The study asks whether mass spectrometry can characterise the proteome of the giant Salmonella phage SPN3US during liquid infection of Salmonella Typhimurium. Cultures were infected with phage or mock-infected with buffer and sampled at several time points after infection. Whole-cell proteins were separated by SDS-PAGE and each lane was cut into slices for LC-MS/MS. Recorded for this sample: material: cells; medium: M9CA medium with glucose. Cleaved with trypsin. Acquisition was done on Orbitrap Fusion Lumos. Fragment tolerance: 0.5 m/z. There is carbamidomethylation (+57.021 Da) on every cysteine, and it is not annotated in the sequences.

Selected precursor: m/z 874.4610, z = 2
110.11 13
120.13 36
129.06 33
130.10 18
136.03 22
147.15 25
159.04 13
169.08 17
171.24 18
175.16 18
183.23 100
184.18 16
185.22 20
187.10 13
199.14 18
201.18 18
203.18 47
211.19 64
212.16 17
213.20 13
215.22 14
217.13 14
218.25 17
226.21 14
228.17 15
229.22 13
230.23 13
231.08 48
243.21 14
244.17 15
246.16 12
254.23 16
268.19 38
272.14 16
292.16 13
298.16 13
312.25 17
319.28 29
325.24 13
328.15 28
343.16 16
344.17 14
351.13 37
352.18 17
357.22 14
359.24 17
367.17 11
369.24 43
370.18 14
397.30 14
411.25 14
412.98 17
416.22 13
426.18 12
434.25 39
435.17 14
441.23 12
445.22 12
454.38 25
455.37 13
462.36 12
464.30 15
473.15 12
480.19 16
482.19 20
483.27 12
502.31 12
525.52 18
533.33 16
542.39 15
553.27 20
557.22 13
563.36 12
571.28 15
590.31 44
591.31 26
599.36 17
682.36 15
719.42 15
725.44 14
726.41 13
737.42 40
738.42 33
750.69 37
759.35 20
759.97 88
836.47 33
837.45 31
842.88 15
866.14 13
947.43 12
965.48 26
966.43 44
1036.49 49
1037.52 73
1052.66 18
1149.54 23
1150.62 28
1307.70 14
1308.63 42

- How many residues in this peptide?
  The peptide is 17 residues long.

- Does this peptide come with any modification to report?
  Negative.

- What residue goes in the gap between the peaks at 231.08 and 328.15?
  The difference is 97.07, which corresponds to proline (P), residue mass 97.05.

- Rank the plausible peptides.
  TEPLGTLAEVFGVDTAK 0.99

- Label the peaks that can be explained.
  147.15 -> y1; 218.25 -> y2; 319.28 -> y3; 434.25 -> y4; 533.33 -> y5; 590.31 -> y6; 737.42 -> y7; 836.47 -> y8; 965.48 -> y9; 1036.49 -> y10; 1149.54 -> y11; 1307.70 -> y13; 231.08 -> b2; 328.15 -> b3; 441.23 -> b4; 599.36 -> b6; 129.06 -> y1-H2O; 201.18 -> y2-NH3; 416.22 -> y4-H2O; 719.42 -> y7-H2O; 480.19 -> b5-H2O; 203.18 -> a2; 571.28 -> a6; 120.13 -> imm F; 435.17 -> y4 M+1

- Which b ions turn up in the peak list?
  b2, b3, b4 and b6.